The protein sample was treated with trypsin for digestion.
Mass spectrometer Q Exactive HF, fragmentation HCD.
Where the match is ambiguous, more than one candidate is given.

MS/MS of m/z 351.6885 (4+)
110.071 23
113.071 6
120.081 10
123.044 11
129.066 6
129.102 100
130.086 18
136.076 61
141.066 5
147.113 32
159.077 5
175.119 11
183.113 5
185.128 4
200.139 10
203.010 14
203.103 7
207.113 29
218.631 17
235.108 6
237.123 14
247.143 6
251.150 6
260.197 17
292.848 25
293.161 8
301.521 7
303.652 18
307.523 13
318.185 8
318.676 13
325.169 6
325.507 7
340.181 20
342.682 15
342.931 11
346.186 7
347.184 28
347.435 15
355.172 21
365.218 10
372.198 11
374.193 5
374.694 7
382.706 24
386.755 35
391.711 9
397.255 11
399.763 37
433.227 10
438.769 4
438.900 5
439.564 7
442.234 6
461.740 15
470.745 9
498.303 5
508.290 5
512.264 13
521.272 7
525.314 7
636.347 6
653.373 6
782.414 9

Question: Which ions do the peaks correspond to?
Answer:
147.113,y1+
260.197,y2+
397.255,y3+
525.314,y4+
653.373,y5+
782.414,y6+
391.711,y6++
442.234,y7++
470.745,y8++
200.139,b2+
521.272,b5+
129.102,y1-H2O+
130.086,y1-NH3+
508.290,y4-NH3+
636.347,y5-NH3+
318.676,y5-NH3++
382.706,y6-H2O++
433.227,y7-H2O++
461.740,y8-H2O++
512.264,y9-H2O++
183.113,b2-NH3+
347.184,prec-H2O++++
110.071,imm. H
136.076,imm. Y
347.435,prec-H2O++++ iso1

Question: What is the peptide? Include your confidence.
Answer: AKYTGTEQQHLK (high, 99%)

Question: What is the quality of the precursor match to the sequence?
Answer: Error +3.1 ppm vs. calculated m/z 351.6874.

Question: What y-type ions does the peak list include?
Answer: y1, y2, y3, y4, y5, y6, y7 and y8.

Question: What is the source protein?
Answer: Ornithine carbamoyltransferase, catabolic (arcB, P08308), residues 34 to 45.